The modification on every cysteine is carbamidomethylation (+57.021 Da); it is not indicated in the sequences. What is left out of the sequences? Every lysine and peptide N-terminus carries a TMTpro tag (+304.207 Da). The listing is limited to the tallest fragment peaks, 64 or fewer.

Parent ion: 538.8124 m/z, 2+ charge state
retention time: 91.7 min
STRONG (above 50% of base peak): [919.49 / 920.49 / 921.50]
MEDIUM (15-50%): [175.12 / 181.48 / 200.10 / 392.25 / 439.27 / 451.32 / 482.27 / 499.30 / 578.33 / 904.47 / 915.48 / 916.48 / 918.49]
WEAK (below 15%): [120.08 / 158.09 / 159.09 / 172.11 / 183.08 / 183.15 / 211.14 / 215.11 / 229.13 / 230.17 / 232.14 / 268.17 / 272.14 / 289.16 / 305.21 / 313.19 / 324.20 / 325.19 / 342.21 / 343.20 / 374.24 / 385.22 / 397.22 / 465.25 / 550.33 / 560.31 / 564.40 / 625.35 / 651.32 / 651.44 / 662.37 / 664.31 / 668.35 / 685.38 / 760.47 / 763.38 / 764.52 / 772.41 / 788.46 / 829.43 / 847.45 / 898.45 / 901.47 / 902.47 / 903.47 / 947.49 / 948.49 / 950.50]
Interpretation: SWPLGGR (0.98)
PTMs: only the fixed ones; Calculated monoisotopic mass: 1075.6099 Da; Mass error: +0.3 ppm; Bonds covered: 5 of 6; Protein: Amyloid beta precursor like protein 1 (Aplp1, Q03157); Residues: 230-236; Species: Mus musculus
Peak identities: [(158.09, "y1-NH3"), (159.09, "Imm-W"), (175.12, "y1"), (215.11, "y2-NH3"), (232.14, "y2"), (268.17, "PLG internal"), (272.14, "y3-NH3"), (289.16, "y3"), (305.21, "intact tag"), (325.19, "PLGG internal"), (385.22, "y4-NH3"), (392.25, "b1"), (397.22, "WPL internal"), (482.27, "y5-NH3"), (499.30, "y5"), (550.33, "a2"), (560.31, "b2-H2O"), (578.33, "b2"), (668.35, "y6-NH3"), (685.38, "y6"), (760.47, "a4"), (788.46, "b4")]

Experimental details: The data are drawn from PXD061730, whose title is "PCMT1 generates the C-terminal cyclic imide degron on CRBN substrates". The study covers Homo sapiens and Mus musculus. Conditions of this sample: run type: fraction series; material: hippocampus; tmt channels: wild type and Crbn knockout mice (4 each); fraction: 4. Enzyme used for proteolysis: trypsin. Instrument: Orbitrap Eclipse; fragmentation: HCD.